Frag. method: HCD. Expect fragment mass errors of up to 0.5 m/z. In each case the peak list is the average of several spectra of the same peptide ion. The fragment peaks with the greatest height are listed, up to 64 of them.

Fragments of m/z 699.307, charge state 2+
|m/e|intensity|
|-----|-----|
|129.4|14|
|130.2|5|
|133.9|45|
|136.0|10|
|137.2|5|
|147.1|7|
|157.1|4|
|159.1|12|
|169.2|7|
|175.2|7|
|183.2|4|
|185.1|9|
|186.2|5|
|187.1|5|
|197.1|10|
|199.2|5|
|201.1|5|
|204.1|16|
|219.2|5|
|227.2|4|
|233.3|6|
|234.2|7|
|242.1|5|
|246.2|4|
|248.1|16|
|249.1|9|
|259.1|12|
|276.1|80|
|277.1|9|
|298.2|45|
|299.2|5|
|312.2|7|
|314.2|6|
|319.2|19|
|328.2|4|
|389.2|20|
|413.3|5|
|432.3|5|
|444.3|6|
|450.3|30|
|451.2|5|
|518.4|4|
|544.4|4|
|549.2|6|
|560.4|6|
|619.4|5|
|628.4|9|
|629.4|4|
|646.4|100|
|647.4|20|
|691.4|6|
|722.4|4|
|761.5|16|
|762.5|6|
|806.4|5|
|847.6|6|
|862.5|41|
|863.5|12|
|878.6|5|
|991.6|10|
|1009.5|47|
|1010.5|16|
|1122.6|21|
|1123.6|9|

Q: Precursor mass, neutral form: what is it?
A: Multiplying (m/z − 1.00728) by 2 gives a neutral mass of 1396.599 Da.

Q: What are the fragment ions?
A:
147.1  y1
204.1  y2
319.2  y3
450.3  y4
549.2  y5
646.4  y6
761.5  y7
862.5  y8
1009.5  y9
1122.6  y10
276.1  b2
389.2  b3
432.3  y4-H2O
628.4  y6-H2O
259.1  b2-NH3
619.4  b5-H2O
248.1  a2
451.2  y4 iso1
647.4  y6 iso1
762.5  y7 iso1
863.5  y8 iso1
1010.5  y9 iso1
1123.6  y10 iso1

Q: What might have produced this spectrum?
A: DC(+57.02)LFTDPVMDGK
Probability correct: 99%

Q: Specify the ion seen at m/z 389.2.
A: The m/z 389.2 peak is b3, meaning the first 3 residues (DCL), charge 1+.

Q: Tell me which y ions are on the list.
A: y1, y2, y3, y4, y5, y6, y7, y8, y9 and y10.